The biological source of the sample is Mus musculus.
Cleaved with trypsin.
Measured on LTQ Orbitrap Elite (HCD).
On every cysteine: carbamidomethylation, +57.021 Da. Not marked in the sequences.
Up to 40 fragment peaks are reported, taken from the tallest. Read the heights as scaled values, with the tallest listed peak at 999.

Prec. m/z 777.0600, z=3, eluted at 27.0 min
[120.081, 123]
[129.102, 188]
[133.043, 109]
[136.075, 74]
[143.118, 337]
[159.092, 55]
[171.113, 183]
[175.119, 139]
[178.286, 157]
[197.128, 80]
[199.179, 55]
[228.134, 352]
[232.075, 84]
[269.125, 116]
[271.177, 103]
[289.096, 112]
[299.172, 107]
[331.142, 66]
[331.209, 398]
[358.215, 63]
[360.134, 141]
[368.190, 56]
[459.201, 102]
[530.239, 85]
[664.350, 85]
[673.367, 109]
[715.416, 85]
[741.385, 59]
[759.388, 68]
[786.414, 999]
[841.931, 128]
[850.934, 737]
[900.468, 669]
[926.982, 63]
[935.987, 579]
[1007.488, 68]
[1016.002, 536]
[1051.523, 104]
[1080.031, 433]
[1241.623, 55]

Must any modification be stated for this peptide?
Nope.

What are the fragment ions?
y14^2+: 786.414
y15^2+: 850.934
y16^2+: 900.468
y17^2+: 935.987
y18^2+: 1016.002
y20^2+: 1080.031
y3: 331.209
b3: 228.134
a2: 143.118
b2: 171.113
internal GACA: 360.134
y1: 175.119
y15-H2O^2+: 841.931
internal GAC: 289.096
y12^2+: 673.367
Imm-C(cam): 133.043
b4: 299.172
y19^2+: 1051.523
a4: 271.177
b5: 459.201
b6: 530.239
y6: 715.416
internal AC: 232.075
y18-NH3^2+: 1007.488
internal CAV: 331.142
y6^2+: 358.215
y17-H2O^2+: 926.982

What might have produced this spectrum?
AVGACAVEPESMAIIDRLDGVR
Probability correct: 99%
Also possible: none

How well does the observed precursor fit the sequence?
The error is +0.7 ppm relative to the theoretical m/z of 777.0595.

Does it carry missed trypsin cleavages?
Cleavage was missed after R17, for a total of 1.

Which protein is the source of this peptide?
Outer dynein arm-docking complex subunit 2 (Odad2, B2RY50), residues 813 to 834.